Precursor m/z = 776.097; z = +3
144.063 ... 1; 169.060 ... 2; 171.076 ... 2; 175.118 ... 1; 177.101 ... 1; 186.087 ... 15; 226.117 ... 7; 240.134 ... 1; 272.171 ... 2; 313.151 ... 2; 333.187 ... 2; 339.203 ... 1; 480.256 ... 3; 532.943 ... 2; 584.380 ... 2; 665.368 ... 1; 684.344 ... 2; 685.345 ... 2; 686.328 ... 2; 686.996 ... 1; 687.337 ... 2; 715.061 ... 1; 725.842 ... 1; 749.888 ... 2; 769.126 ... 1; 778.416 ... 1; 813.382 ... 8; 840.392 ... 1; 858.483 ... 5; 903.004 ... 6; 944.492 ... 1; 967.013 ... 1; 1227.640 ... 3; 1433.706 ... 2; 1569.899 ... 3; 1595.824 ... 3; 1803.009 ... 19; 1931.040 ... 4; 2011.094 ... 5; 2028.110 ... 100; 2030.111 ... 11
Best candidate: unassigned

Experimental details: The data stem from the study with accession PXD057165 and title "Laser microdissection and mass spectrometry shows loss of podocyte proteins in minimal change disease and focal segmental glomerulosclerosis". The sample was taken from Homo sapiens. Experimental condition: material: kidney glomeruli (laser-microdissected, FFPE biopsy); clinical group: primary focal segmental glomerulosclerosis. Proteolytic enzyme: trypsin. Instrument used: Q Exactive.